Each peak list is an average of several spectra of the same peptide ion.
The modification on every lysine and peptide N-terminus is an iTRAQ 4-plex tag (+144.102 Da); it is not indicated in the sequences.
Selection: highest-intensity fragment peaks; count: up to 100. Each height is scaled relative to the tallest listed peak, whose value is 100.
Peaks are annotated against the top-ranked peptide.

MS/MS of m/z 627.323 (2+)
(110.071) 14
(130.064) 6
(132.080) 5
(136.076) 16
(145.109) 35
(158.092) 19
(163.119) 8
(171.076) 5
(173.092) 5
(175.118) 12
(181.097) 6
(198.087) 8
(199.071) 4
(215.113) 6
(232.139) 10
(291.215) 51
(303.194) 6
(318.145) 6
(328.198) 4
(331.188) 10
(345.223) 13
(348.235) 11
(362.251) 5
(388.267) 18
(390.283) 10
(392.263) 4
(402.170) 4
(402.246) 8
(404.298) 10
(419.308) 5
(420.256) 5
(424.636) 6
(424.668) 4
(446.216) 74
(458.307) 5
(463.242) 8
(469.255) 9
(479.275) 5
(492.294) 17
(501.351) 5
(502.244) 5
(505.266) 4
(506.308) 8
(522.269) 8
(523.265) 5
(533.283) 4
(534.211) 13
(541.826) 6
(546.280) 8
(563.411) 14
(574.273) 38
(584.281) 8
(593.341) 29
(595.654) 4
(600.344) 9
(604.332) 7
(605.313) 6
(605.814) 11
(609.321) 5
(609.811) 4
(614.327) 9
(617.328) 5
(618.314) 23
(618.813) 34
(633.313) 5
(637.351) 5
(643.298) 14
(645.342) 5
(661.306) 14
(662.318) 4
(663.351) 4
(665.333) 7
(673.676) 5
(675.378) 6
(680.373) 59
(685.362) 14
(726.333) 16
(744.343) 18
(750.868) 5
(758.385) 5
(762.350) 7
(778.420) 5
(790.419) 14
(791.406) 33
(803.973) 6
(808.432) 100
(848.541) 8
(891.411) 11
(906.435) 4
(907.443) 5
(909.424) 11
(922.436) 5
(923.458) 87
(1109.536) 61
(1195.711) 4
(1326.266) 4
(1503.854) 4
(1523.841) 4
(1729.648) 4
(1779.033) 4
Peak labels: 175.118 = y1; 232.139 = y2; 345.223 = y3; 492.294 = y4; 593.341 = y5; 680.373 = y6; 808.432 = y7; 923.458 = y8; 331.188 = b1; 446.216 = b2; 574.273 = b3; 661.306 = b4; 762.350 = b5; 909.424 = b6; 158.092 = y1-NH3; 215.113 = y2-NH3; 328.198 = y3-NH3; 663.351 = y6-NH3; 790.419 = y7-H2O; 791.406 = y7-NH3; 906.435 = y8-NH3; 643.298 = b4-H2O; 744.343 = b5-H2O; 891.411 = b6-H2O; 303.194 = a1; 546.280 = a3; 633.313 = a4; 618.314 = parent-H2O++; 618.813 = parent-NH3++; 145.109 = whole tag; 662.318 = b4 M+1; 907.443 = y8-NH3 M+1
Matches:
#1 WDQSTFIGR (confidence 99%)
PTMs: only the fixed ones
Theoretical neutral mass: 1252.6322 Da
Share of listed intensity explained: 56%
Order not shown by the fragments: none

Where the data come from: Derived from Plasmodium falciparum. The peptide ions were fragmented by HCD.